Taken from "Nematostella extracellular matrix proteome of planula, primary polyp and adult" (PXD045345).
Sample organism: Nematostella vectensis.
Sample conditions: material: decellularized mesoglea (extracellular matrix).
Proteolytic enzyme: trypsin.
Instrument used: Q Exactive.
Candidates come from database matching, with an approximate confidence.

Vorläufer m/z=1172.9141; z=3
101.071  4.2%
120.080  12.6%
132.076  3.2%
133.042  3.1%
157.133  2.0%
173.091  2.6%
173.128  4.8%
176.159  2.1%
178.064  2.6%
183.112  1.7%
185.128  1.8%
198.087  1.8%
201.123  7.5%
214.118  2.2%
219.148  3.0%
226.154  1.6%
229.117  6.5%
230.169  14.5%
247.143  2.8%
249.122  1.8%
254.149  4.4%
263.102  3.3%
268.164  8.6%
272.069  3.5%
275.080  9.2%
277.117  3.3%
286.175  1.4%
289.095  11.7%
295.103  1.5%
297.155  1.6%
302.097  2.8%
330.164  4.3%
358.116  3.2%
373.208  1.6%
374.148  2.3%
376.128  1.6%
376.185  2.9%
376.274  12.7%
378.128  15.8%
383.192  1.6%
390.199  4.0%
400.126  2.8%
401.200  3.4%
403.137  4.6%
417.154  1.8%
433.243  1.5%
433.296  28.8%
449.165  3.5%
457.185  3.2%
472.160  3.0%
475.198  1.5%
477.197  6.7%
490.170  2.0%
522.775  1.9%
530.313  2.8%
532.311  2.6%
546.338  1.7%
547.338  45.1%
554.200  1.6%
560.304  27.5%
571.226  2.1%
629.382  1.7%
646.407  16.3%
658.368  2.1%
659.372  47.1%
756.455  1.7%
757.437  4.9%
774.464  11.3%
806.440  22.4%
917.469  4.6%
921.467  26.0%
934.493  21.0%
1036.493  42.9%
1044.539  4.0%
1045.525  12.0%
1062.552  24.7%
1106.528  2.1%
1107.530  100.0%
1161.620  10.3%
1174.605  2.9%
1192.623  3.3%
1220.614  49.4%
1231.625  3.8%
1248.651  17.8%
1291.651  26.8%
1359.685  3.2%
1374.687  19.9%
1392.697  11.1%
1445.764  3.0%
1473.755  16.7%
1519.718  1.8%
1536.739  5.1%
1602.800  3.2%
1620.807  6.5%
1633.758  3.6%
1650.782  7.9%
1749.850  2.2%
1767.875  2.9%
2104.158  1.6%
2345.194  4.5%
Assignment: (tmt)-C(cam)AVVFDDAIATVEFVNC(cam)QSVQC(cam)QVNGK(tmt)
Confidence: 99%
Mods: a TMT 6/10/11-plex tag on the N-terminus, carbamidomethylation on C1, carbamidomethylation on C17, carbamidomethylation on C22 and a TMT 6/10/11-plex tag on K27; Calculated monoisotopic mass: 3515.7253 Da; Explained intensity: 93%; Backbone bonds with an ion: 23 of 26; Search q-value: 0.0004; Source protein: Adenylyl cyclase-associated protein (NEMVEDRAFT_v1g161560, A7RQH5); Location: 366-392; Observed mass: 3515.720 Da
Labelled peaks:
376.274	y1
433.296	y2
547.338	y3
646.407	y4
774.464	y5
934.493	y6
1062.552	y7
1161.620	y8
1248.651	y9
1536.739	y11
1650.782	y12
1749.850	y13
390.199	b1
560.304	b3
659.372	b4
806.440	b5
921.467	b6
1036.493	b7
1107.530	b8
1220.614	b9
1291.651	b10
1392.697	b11
1620.807	b13
1767.875	b14
530.313	y3-NH3
629.382	y4-NH3
757.437	y5-NH3
917.469	y6-NH3
1045.525	y7-NH3
1231.625	y9-NH3
1359.685	y10-NH3
1519.718	y11-NH3
1633.758	y12-NH3
1374.687	b11-H2O
1473.755	b12-H2O
1602.800	b13-H2O
433.243	a2
532.311	a3
1192.623	a9
157.133	int AI-CO
173.091	int AT
173.128	int TV-CO
183.112	int TV-H2O
185.128	int AI
201.123	int TV
214.118	int VN
219.148	int VF-CO
229.117	int VE
247.143	int VF
249.122	int EF-CO
263.102	int FD
268.164	int IAT-H2O
275.080	int NC(cam)
277.117	int EF
286.175	int IAT
289.095	int C(cam)Q
302.097	int DDA
330.164	int TVE
358.116	int C(cam)QS-H2O
374.148	int VNC(cam)
376.128	int C(cam)QS
376.185	int VEF
378.128	int FDD
401.200	int ATVE
403.137	int NC(cam)Q
417.154	int QC(cam)Q
449.165	int FDDA
475.198	int C(cam)QSV
477.197	int VFDD
490.170	int NC(cam)QS
101.071	Q immonium
120.080	F immonium
133.042	C(cam) immonium
230.169	cleaved tag